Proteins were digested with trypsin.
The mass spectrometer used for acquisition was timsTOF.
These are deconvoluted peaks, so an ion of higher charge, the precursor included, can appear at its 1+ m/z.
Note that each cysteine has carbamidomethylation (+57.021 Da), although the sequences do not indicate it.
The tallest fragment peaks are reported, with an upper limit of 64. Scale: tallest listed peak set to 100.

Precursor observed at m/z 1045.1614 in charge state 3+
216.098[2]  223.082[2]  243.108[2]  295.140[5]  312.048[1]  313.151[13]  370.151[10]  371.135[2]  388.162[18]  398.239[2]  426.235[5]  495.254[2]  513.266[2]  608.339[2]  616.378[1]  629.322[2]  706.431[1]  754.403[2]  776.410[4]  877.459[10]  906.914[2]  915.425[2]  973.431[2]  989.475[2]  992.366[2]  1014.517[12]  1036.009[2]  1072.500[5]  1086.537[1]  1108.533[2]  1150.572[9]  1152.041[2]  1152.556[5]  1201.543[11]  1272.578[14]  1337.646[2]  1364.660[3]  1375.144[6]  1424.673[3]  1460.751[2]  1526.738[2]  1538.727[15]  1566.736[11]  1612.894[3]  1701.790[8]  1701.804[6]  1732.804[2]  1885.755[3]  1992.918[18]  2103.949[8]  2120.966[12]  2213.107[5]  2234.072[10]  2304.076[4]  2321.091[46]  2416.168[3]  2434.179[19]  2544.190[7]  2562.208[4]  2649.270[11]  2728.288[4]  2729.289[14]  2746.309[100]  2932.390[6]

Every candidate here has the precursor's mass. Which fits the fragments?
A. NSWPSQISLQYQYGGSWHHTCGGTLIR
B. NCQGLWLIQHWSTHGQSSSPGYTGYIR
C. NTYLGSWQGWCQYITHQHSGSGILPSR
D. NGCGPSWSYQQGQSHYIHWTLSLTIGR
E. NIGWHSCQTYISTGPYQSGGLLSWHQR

A
Matching b and y ions: 19 for A, 2 for B, 1 for C, 0 for D and 0 for E.

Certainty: 99%
Matched peaks: 616.378 y6 | 776.410 y7 | 877.459 y8 | 1014.517 y9 | 1337.646 y11 | 1424.673 y12 | 1538.727 y14 | 1701.790 y15 | 915.425 y16 2+ | 1992.918 y17 | 2120.966 y18 | 2234.072 y19 | 2321.091 y20 | 2434.179 y21 | 2562.208 y22 | 2649.270 y23 | 2746.309 y24 | 2932.390 y25 | 388.162 b3 | 906.914 y16-NH3 2+ | 2103.949 y18-NH3 | 1108.533 y19-H2O 2+ | 2304.076 y20-NH3 | 1152.041 y20-H2O 2+ | 2416.168 y21-H2O | 2544.190 y22-H2O | 2728.288 y24-H2O | 2729.289 y24-NH3 | 1364.660 y24-H2O 2+ | 370.151 b3-H2O | 371.135 b3-NH3 | 216.098 int(SQ) | 295.140 int(PSQ-H2O) | 313.151 int(PSQ) | 426.235 int(PSQI) | 513.266 int(PSQIS)